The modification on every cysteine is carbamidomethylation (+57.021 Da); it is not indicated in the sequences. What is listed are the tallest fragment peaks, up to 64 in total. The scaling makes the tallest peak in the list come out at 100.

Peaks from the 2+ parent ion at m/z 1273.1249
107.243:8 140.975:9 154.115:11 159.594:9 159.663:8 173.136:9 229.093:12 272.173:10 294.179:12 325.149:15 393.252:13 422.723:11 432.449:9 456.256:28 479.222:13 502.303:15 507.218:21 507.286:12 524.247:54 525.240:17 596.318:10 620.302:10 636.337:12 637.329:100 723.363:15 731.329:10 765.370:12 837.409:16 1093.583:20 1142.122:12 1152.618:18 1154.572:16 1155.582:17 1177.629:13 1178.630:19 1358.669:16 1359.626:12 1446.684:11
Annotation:
y2 +FK	294.179
y3 +V	393.252
y4 +N	507.286
y5 +E	636.337
y6 +S	723.363
y7 +N	837.409
y10 +GFI	1154.572
y12 +GF	1358.669
b5	524.247
b6 +L	637.329
b5-NH3	507.218
b6-NH3	620.302
internal NN	229.093
y10 isotope	1155.582
Peptide: [Gln->pyro-Glu]-QALNNLQSTFSGFGFINSENVFK
Est. probability: 0.90
Other possibilities: none
PTMs: cyclisation to pyroglutamate on the N-terminus; Theoretical neutral mass: 2544.2285 Da; Precursor error: +2.6 ppm; Explained intensity: 51%; Bond coverage: 10 of 22; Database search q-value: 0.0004; Protein match: Replication factor C subunit 2 (RFC2, P35250); Organism: Homo sapiens; Measured neutral mass: 2544.235 Da

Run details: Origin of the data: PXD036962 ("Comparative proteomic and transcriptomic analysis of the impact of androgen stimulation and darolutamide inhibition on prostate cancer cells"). Derived from Homo sapiens. The sample: strain: VCaP; material: prostate cancer cell line. Proteins were proteolysed with trypsin. Mass spectrometer: Q Exactive Plus. Fragmentation method: HCD.